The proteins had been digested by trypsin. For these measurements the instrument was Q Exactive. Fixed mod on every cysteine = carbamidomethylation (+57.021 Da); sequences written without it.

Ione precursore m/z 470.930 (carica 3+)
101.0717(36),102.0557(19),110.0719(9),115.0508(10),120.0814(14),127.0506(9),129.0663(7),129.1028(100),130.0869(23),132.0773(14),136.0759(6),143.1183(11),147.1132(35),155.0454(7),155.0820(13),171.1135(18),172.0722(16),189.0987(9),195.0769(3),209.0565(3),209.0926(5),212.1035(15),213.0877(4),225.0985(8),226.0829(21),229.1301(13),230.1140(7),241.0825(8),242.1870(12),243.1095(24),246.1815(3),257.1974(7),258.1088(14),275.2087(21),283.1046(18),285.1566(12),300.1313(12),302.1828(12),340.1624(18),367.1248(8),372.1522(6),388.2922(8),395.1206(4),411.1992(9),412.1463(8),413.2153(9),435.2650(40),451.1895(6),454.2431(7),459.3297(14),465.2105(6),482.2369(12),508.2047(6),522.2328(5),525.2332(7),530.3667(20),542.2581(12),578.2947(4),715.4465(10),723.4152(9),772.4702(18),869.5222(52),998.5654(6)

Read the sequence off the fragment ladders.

Precursor m/z = 470.930, charge = 3+, neutral mass = 1409.768 Da.

y series from the C-terminal end, starting value H2O + H+ (19.018):
y1 147.1132: +128.0954 = K
y2 275.2087: +128.0955 = K
y3 388.2922: +113.0835 = L/I
y4 459.3297: +71.0375 = A
y5 530.3667: +71.0370 = A
y7 715.4465: +185.0798 = a gap consistent with A + N, or G + Q
y8 772.4702: +57.0237 = G
y9 869.5222: +97.0520 = P
y10 998.5654: +129.0432 = E
Remainder from the last y ion to MH+: 412.21 = a gap of unknown composition

b ions in order from the N-terminus, measured from a proton (1.007):
b2 171.1135: +170.1062 = a gap consistent with A + V, or G + L/I
b3 285.1566: +114.0431 = N
b4 413.2153: +128.0587 = Q
b5 542.2581: +129.0428 = E

So far the sequence reads [gap 170.1062]NQEPG[gap 185.0798]AALKK, with masses in place of the unread parts. L = Leu or Ile.

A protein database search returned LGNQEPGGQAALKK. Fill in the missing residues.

170.1062 Da is LG, whose residues add up to 170.106.
185.0798 Da is GQ, whose residues add up to 185.080.
The peptide's calculated mass is 1409.763 Da.

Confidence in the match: 99%
Fragment matches: 101.0717 is immonium Q, 102.0557 is immonium E, 129.1028 is y1-H2O, 130.0869 is y1-NH3, 143.1183 is a2, 147.1132 is y1, 171.1135 is b2, 212.1035 is PGG internal, 243.1095 is GGQ internal, 257.1974 is y2-H2O, 275.2087 is y2, 285.1566 is b3, 300.1313 is GNQ internal, 340.1624 is PGGQ internal, 372.1522 is NQE internal, 388.2922 is y3, 411.1992 is PGGQA internal, 413.2153 is b4, 435.2650 is y9^2+, 459.3297 is y4, 482.2369 is PGGQAA internal, 525.2332 is b5-NH3, 530.3667 is y5, 542.2581 is b5, 715.4465 is y7, 772.4702 is y8, 869.5222 is y9, 998.5654 is y10